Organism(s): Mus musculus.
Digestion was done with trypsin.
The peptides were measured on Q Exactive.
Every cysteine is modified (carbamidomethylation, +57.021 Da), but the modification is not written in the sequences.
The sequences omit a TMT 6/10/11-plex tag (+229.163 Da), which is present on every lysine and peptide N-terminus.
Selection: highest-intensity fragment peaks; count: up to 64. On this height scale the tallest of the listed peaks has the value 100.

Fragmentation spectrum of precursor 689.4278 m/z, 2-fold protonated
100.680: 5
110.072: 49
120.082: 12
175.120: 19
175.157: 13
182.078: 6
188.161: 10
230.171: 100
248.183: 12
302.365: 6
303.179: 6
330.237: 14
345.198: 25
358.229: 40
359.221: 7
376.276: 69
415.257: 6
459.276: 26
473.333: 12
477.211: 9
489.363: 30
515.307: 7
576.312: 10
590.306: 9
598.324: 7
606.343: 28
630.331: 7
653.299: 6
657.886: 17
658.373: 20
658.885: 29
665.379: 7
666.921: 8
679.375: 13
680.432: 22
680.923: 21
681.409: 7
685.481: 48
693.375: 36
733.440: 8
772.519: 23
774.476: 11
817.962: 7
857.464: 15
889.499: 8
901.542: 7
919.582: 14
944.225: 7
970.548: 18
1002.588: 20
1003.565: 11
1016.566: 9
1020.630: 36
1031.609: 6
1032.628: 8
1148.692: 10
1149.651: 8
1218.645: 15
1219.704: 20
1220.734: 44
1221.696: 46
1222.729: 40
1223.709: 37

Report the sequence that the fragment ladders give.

The neutral mass is 1376.841 Da for the 2+ precursor at m/z 689.4278.

From a start of water plus a proton (19.018), the y ions read from the C-terminal end:
y1 376.276: +357.258 = K(+229.16)
y2 489.363: +113.087 = L/I
y4 685.481: +196.118 = a gap that could be P + V
y5 772.519: +87.038 = S
y6 919.582: +147.063 = F
y7 1020.630: +101.048 = T
Difference between MH+ and the last y ion: 357.22 = Q with the terminal +229.16

Here is the b series, read from the N-terminus and starting from a proton (1.007):
b1 358.229: +357.222 = Q with the terminal +229.16
b2 459.276: +101.047 = T
b3 606.343: +147.067 = F
b4 693.375: +87.032 = S
b6 889.499: +196.124 = a gap that could be P + V
b7 1002.588: +113.089 = L/I
Delta (MH+ - H2O - last b): 357.25 = K(+229.16)

Putting the steps together: QTFS<196.124>LK. This is not a full sequence. I and L are not distinguished.

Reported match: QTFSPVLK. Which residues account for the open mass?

PV accounts for the 196.124 gap (calc. 196.121).
The whole peptide comes to 1376.843 Da, against 1376.841 measured.

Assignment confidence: very strong
Annotation: 120.082: Imm-F; 230.171: cleaved tag; 330.237: a1; 358.229: b1; 376.276: y1; 459.276: b2; 489.363: y2; 606.343: b3; 665.379: a4; 680.432: p-H2O 2+; 680.923: p-NH3 2+; 685.481: y4; 693.375: b4; 772.519: y5; 889.499: b6; 919.582: y6; 1002.588: b7; 1020.630: y7